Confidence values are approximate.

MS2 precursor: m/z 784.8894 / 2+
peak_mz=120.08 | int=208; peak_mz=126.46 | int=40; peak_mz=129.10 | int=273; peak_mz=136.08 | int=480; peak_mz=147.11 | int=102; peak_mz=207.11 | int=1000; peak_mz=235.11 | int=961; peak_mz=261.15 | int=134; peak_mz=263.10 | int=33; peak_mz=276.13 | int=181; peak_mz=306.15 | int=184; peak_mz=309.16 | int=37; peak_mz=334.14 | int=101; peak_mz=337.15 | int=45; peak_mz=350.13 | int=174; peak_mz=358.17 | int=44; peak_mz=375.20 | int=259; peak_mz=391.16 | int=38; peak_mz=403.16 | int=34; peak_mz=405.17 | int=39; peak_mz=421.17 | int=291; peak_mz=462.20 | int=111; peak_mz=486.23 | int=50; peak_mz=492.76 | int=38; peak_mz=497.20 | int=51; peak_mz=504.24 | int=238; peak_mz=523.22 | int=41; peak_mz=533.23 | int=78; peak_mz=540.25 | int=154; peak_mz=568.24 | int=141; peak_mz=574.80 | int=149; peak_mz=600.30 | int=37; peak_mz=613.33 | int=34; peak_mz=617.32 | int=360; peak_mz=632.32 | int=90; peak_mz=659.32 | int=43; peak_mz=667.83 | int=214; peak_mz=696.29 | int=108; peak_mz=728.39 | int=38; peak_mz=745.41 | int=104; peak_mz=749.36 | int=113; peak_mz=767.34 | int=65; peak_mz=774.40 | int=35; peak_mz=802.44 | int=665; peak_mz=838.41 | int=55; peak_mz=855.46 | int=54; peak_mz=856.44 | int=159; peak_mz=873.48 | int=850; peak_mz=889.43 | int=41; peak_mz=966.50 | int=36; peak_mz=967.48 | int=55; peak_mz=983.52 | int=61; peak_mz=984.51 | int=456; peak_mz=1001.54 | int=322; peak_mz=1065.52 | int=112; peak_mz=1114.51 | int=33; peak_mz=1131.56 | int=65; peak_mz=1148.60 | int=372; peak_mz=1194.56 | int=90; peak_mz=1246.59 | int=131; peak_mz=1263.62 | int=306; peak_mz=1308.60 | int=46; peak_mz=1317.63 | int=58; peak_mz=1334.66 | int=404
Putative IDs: {"AYADFQAGKLENNK": 0.99}
Chemical formula: C69H105N19O23; Matched intensity: 94%; Bonds covered: 13 of 13; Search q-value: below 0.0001; Source protein: Phosphoribosylglycinamide formyltransferase (SMACR_01524, A0A8S8ZE10); Measured neutral mass: 1567.764 Da; Residues the ladder does not order: none
Marked peaks: 120.08 is imm(F), 129.10 is y1-H2O, 136.08 is imm(Y), 147.11 is y1, 207.11 is a2, 235.11 is b2, 261.15 is y2, 263.10 is int. DF, 276.13 is int. FQ, 306.15 is b3, 334.14 is int. ADF, 350.13 is int. YAD, 358.17 is y3-NH3, 375.20 is y3, 391.16 is int. DFQ, 403.16 is b4-H2O, 421.17 is b4, 462.20 is int. ADFQ, 486.23 is y4-H2O, 492.76 is y9-NH3²⁺, 497.20 is int. YADF, 504.24 is y4, 568.24 is b5, 574.80 is y10²⁺, 600.30 is y5-NH3, 617.32 is y5, 632.32 is y11²⁺, 659.32 is y12-NH3²⁺, 667.83 is y12²⁺, 696.29 is b6, 728.39 is y6-NH3, 745.41 is y6, 749.36 is y13²⁺, 767.34 is b7, 802.44 is y7, 855.46 is y8-H2O, 856.44 is y8-NH3, 873.48 is y8, 983.52 is y9-H2O, 984.51 is y9-NH3, 1001.54 is y9, 1065.52 is b10, 1131.56 is y10-NH3, 1148.60 is y10, 1194.56 is b11, 1246.59 is y11-NH3, 1263.62 is y11, 1308.60 is b12, 1317.63 is y12-NH3, 1334.66 is y12

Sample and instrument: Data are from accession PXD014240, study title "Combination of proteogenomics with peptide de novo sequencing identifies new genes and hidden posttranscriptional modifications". The material is from Sordaria macrospora. Conditions of this sample: strain: R19027 (wild type); genotype: wild type; genome: PRJNA391581; material: mycelium; time: 7 days; medium: BMM liquid medium; method: trypsin digestion, pH 8. Enzyme used for proteolysis: trypsin.